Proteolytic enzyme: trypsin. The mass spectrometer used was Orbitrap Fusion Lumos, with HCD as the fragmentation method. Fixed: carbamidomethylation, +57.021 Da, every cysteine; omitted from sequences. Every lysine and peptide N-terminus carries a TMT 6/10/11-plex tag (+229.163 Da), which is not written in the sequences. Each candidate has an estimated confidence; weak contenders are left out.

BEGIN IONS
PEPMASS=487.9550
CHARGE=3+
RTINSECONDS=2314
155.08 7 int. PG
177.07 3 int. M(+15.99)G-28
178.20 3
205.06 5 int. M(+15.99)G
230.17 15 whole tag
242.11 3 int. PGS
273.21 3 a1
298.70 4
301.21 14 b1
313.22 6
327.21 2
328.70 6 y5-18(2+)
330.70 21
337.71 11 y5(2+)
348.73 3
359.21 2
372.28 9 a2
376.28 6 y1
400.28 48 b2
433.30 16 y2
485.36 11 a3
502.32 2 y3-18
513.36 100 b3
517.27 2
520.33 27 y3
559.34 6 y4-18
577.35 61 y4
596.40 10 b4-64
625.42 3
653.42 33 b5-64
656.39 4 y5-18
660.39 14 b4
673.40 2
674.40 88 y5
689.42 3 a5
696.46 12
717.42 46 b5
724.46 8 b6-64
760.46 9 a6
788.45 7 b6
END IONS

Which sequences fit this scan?
AVIM(+15.99)GAPGSGK
Conf.: confident, 99%
Runners-up: n/a

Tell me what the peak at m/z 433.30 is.
The identity of the m/z 433.30 peak is y2: the last 2 residues (GK), charge 1+.

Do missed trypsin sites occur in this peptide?
Count: 0.